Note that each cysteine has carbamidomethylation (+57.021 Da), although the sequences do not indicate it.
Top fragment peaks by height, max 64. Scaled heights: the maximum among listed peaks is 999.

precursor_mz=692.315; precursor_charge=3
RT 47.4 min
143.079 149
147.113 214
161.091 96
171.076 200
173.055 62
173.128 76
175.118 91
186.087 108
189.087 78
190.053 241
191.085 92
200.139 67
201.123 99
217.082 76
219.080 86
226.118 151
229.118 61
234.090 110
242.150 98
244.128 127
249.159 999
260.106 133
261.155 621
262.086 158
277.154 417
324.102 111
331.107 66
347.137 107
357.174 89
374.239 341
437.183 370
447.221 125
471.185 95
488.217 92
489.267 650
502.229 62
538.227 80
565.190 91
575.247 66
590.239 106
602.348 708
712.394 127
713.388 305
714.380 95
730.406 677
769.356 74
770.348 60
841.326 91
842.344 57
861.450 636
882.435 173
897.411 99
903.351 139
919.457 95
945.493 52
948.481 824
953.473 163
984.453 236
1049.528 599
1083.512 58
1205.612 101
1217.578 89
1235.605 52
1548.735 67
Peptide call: LYCTSTDGQTSMQLDINK (high, 90%)
Modifications: only the fixed ones; Monoisotopic mass: 2073.9347 Da; Protein: DNA-directed RNA polymerases I, II, and III subunit RPABC3 (SMACR_03803, A0A8S9A3M8); Position in protein: 31-48; Organism: Sordaria macrospora; Order not shown by the fragments: L1-Y2, S5-D7, G8-Q9
Peak labels: 249.159 -> a2; 948.481 -> y8; 602.348 -> y5; 730.406 -> y6; 489.267 -> y4; 861.450 -> y7; 261.155 -> y2; 1049.528 -> y9; 277.154 -> b2; 437.183 -> b3; 374.239 -> y3; 713.388 -> y6-NH3; 147.113 -> y1; 171.076 -> internal-TS-H2O; 262.086 -> internal-CT; 260.106 -> internal-MQ; 244.128 -> y2-NH3; 712.394 -> y6-H2O; 324.102 -> internal-YC; 234.090 -> internal-CT-CO; 186.087 -> internal-GQ; 347.137 -> internal-SMQ; 201.123 -> internal-LD-CO; 242.150 -> internal-QL; 161.091 -> internal-TS-CO; 191.085 -> internal-SM-CO; 488.217 -> internal-MQLD; 841.326 -> b7; 1217.578 -> y11-NH3; 357.174 -> internal-QLD; 219.080 -> internal-SM; 538.227 -> b4; 189.087 -> internal-TS; 217.082 -> internal-TD; 769.356 -> y14^2; 173.055 -> internal-DG; 229.118 -> internal-LD

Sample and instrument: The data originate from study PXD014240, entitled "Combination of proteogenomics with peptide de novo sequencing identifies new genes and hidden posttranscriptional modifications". This sample is of Sordaria macrospora origin. The sample: strain: R19027 (wild type); genotype: wild type; genome: PRJNA391581; material: mycelium; time: 7 days; medium: BMM liquid medium; method: trypsin digestion, pH 8. The proteins underwent trypsin digestion.